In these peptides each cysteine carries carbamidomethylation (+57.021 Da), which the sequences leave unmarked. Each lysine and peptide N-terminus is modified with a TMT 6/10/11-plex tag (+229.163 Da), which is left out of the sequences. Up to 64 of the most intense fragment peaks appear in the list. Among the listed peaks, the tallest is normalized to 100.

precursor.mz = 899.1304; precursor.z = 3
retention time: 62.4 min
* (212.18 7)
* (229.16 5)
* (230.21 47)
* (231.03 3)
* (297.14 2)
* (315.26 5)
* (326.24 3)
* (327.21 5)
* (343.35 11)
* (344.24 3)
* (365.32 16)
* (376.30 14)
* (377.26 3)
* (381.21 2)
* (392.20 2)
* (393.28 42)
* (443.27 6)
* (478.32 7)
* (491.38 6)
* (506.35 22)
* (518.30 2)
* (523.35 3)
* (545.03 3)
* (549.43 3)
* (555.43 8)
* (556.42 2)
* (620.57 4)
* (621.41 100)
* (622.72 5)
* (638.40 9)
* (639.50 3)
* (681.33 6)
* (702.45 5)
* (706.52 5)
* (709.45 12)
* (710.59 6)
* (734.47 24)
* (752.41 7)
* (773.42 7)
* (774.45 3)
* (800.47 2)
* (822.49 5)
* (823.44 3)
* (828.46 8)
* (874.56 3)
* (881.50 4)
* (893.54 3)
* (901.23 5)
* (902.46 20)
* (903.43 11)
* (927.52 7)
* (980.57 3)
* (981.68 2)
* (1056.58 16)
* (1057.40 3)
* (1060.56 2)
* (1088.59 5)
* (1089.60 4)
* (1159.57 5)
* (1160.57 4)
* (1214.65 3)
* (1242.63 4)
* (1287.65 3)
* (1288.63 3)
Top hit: LPDFAEWAQGQGDASAIAFDK
Confidence: 0.99
Other contenders: none close
Modifications: only the fixed ones | Matched intensity: 42% | Bond coverage: 14 of 20 | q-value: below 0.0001 | Protein match: H2-M alpha (H2-DMa, Q31621) | Precursor neutral mass: 2694.369 Da | Order not fixed by the main ion series: P2-D3, E6-W7, G10-A14
Peaks accounted for: 621.41 y3-NH3 | 376.30 y1 | 709.45 y4 | 343.35 b1 | 638.40 y3 | 555.43 b3 | 773.42 b5 | 710.59 y4 M+1 | 491.38 y2 | 1088.59 b7 | 702.45 b4 | 1159.57 b8 | 822.49 y5 | 315.26 a1 | 1089.60 b7 M+1 | 377.26 y1 M+1 | 893.54 y6 | 980.57 y7 | 639.50 y3 M+1 | 823.44 y5 M+1 | 774.45 b5 M+1 | 874.56 a6 | 1287.65 b9 | 1060.56 a7 | 556.42 b3 M+1 | 981.68 y7 M+1

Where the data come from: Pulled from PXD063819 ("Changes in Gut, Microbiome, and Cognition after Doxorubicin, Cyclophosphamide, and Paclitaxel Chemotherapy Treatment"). Species: Mus musculus. The peptides result from digestion with trypsin. Instrument used: Orbitrap Eclipse. Low-resolution MS/MS; allow 0.5 m/z on fragment masses.